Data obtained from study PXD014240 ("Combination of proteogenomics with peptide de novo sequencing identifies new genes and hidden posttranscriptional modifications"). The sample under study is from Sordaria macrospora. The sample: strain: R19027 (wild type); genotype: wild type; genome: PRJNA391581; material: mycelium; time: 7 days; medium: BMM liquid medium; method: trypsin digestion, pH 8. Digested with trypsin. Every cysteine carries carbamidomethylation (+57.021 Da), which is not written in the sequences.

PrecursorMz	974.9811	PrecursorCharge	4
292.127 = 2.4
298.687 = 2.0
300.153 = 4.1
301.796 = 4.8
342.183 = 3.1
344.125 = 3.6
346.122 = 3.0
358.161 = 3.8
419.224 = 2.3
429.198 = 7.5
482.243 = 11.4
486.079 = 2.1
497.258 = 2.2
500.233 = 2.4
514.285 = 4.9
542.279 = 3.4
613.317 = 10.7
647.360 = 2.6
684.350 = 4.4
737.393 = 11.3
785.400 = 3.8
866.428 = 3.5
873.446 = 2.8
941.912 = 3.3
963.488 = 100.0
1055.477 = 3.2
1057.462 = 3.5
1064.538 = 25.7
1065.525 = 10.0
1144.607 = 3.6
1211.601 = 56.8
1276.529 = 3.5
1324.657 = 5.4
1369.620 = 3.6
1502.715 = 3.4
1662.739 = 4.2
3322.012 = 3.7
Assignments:
y6	737.39
y7	866.43
y8	963.49
y8++	482.24
y9	1064.54
y10	1211.60
b4	429.20
b5	542.28
b6	613.32
b7	684.35
b8	785.40
a5	514.29
int. DLA	300.15
int. PMI	342.18
int. DPM	344.13
int. TED	346.12
int. LED	358.16
Putative peptide: ALEDLAATSSTTAHPFLTTATEDPMIFTPESLSQFR
Confidence in the match: 90%
Competing matches: n/a
Modifications: none | Chemical formula: C172H266N42O59S | Calculated mass: 3895.8826 Da | Precursor error: +3.3 ppm | Share of listed intensity explained: 79% | Bonds covered: 10 of 35 | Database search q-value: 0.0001 | Protein: ThuA-like domain-containing protein (SMACR_05054, A0A8S8ZVJ8) | Organism: Sordaria macrospora | Neutral mass: 3895.895 Da | Residues the ladder does not order: A1-D4, S9-I26, S31-R36